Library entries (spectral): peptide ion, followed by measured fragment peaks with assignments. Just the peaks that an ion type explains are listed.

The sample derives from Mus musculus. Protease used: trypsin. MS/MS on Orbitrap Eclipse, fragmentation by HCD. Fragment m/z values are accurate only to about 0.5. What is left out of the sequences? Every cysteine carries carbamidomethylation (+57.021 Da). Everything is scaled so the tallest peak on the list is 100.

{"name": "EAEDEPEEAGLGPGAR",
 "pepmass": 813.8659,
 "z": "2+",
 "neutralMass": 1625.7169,
 "moz": [183.08, 312.04, 400.19, 427.21, 457.27, 527.32, 546.29, 627.25, 698.37, 809.35, 827.43, 1053.50],
 "h": [5, 4, 5, 8, 13, 15, 8, 13, 14, 6, 7, 100],
 "label": ["b2-H2O", "b3-H2O", "y4", "b4-H2O", "y5", "y11++", "a5", "y7", "y8", "y9-H2O", "y9", "y11"]}
Posterior probability: 99%

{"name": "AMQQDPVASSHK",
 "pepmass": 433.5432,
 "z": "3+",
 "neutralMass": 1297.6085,
 "moz": [185.17, 203.10, 284.24, 331.14, 336.27, 354.17, 363.34, 371.18, 458.24, 511.25, 529.39, 539.92, 556.27, 574.23, 610.33, 628.38, 671.35, 725.47, 726.35, 840.40],
 "h": [8, 13, 21, 8, 6, 21, 31, 13, 28, 17, 100, 44, 7, 19, 5, 15, 8, 38, 11, 13],
 "label": ["b2-H2O", "b2", "y2", "b3", "b6++", "y3-NH3 or y7-H2O++", "y7++", "y3", "y4", "y5-H2O", "y5", "y10-H2O++", "b5-H2O", "b5", "y6-H2O", "y6", "b6", "y7", "y7 13C", "y8"]}
Posterior probability: 99%

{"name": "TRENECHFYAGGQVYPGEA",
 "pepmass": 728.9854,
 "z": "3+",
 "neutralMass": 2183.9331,
 "moz": [201.05, 219.10, 276.19, 355.16, 373.21, 374.20, 536.43, 537.70, 619.40, 654.61, 712.05, 775.82, 790.33, 816.67, 825.36, 906.83, 927.36, 1074.40],
 "h": [13, 6, 7, 6, 82, 13, 10, 18, 11, 14, 17, 98, 7, 14, 100, 38, 8, 10],
 "label": ["y2-H2O", "y2", "y3", "y4-H2O", "y4", "y4 13C", "y5", "b8++", "b9++", "b10++", "b12++", "b13++", "b6", "b14-H2O++", "b14++", "b15++", "b7", "b8"]}
Posterior probability: 99%

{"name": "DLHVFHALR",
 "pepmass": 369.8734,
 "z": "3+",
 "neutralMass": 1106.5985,
 "moz": [175.29, 201.11, 248.69, 288.28, 293.96, 322.40, 341.23, 359.27, 366.17, 371.88, 440.19, 465.25, 643.37, 644.42, 742.48],
 "h": [13, 100, 34, 27, 60, 41, 31, 99, 38, 27, 49, 19, 93, 18, 38],
 "label": ["y1", "a2", "y4++", "y2", "y7+++", "y5++", "y3-H2O", "y3", "b3", "y6++", "y7++", "b4", "y5", "y5 13C", "y6"]}
Posterior probability: 99%